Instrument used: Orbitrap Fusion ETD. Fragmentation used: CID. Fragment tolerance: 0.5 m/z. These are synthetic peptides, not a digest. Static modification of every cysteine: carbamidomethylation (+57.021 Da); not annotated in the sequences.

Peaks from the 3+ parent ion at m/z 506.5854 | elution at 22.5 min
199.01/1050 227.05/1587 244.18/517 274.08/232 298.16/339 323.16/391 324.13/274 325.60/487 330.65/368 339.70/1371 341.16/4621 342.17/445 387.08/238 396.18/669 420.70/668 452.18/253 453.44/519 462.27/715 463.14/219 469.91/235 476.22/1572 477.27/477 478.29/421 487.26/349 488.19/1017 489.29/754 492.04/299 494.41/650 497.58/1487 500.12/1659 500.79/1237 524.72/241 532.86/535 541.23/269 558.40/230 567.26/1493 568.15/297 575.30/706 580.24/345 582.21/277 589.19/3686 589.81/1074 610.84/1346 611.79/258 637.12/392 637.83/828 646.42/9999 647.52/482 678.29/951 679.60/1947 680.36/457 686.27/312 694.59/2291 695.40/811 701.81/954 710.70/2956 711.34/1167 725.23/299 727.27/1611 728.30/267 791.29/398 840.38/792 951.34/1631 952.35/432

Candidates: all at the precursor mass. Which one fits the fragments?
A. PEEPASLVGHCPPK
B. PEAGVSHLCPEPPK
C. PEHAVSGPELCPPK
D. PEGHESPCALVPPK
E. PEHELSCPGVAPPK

It's B: PEAGVSHLCPEPPK. Matched b and y ions stand at 16 for A, 26 for B, 13 for C, 10 for D and 9 for E.

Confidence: very high
Matched peaks:
199.01	a2
227.05	b2
244.18	y2
298.16	b3
323.16	y3-H2O
339.70	b7++
341.16	y3
396.18	b8++
420.70	y7++
452.18	y4-H2O
476.22	b9++
500.79	precursor-H2O+++
532.86	y9++
541.23	b6
567.26	y5
568.15	y5 13C
582.21	y10++
589.19	b11++
610.84	y11++
646.42	y12++
678.29	b7
686.27	b13++
701.81	y13-H2O++
710.70	y13++
727.27	y6
728.30	y6 13C
791.29	b8
840.38	y7
951.34	b9
952.35	b9 13C